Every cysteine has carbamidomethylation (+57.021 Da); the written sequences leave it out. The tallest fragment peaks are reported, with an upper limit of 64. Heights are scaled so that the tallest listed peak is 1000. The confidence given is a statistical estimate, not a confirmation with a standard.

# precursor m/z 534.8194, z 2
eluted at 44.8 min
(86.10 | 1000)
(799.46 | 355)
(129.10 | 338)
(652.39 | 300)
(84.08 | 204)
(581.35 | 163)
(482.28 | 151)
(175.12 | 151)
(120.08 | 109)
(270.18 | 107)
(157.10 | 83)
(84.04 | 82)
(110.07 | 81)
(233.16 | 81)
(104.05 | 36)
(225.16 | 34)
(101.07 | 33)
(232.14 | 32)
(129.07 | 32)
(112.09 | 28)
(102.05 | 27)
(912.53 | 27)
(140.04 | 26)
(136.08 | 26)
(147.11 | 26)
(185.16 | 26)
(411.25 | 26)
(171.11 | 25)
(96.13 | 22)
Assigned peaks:
175.12: y1
411.25: y3
482.28: y4
581.35: y5
652.39: y6
799.46: y7
912.53: y8
157.10: b2
270.18: b3
129.10: a2
171.11: internal-AV
86.10: L/I immonium
110.07: H immonium
112.09: R-NH3 immonium
120.08: F immonium
Rank 1: GVIFAVAHVR - firm
PTMs: none
Elemental formula: C50H81N15O11
Monoisotopic mass: 1067.6240 Da
Intensity explained: 81%
Bond coverage: 7 of 9
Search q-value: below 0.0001
Observed mass: 1067.624 Da
Stretches of unproven order: G1-V2, H8-V9

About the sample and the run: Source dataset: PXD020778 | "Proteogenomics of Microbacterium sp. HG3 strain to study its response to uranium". The specimen is from Microbacterium sp. The sample: strain: HG3. Proteins were cut into peptides with trypsin. Spectrometer: Q Exactive HF.